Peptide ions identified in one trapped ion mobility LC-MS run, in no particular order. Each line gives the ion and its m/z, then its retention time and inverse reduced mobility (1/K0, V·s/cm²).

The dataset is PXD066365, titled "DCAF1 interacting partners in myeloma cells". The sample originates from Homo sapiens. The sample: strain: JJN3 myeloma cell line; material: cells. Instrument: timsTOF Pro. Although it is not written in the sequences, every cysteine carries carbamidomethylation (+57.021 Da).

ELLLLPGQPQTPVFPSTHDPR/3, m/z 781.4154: 93.1 min, 1/K0 0.909
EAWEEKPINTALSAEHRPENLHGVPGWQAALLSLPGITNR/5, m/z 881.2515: 99.2 min, 1/K0 1.119
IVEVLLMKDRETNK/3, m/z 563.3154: 55.4 min, 1/K0 0.802
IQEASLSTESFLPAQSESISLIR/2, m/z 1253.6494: 100.4 min, 1/K0 1.301
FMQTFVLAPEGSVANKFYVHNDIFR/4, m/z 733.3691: 99.1 min, 1/K0 0.970
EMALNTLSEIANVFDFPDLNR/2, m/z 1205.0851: 117.3 min, 1/K0 1.293
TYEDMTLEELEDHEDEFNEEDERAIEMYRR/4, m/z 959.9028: 96.7 min, 1/K0 1.090
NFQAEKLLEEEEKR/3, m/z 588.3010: 61.6 min, 1/K0 0.845
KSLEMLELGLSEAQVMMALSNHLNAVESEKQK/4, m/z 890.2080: 109.1 min, 1/K0 1.085
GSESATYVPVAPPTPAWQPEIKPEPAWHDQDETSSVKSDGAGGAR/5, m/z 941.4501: 86.6 min, 1/K0 1.060
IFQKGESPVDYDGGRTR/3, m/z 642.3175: 45.1 min, 1/K0 0.917
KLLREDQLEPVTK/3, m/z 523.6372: 46.3 min, 1/K0 0.795
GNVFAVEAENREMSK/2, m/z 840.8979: 54.1 min, 1/K0 1.085
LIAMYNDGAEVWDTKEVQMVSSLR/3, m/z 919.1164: 100.5 min, 1/K0 0.998
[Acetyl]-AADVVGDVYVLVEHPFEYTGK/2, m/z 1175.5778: 115.3 min, 1/K0 1.342
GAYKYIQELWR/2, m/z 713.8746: 82.1 min, 1/K0 1.016
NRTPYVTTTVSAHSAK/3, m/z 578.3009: 35.0 min, 1/K0 0.873